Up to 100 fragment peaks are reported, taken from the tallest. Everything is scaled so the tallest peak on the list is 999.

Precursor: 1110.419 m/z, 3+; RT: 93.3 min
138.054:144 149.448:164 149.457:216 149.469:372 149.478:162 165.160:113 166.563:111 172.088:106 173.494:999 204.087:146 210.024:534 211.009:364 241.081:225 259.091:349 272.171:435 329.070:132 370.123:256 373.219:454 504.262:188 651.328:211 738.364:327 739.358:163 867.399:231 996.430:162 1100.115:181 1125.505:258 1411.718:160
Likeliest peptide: QHC(cam)TEEEEEEEEEEEEEEEESFMTPR
Posterior probability: 0.90
Theoretical neutral mass: 3328.2304 Da; Cleavages seen: 8 of 25; From protein: Serine/threonine-protein phosphatase 4 regulatory subunit 2 (Ppp4r2, Q0VGB7); Neutral mass: 3328.235 Da
Marked peaks: y3 = 373.219 | y2 = 272.171 | y6 = 738.364 | y9 = 1125.505 | y7 = 867.399 | y5 = 651.328 | y4 = 504.262 | y8 = 996.430

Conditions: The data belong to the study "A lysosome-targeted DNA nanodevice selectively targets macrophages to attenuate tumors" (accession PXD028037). Species: Mus musculus. The proteins had been digested by trypsin. Instrument: Orbitrap Fusion Lumos, HCD.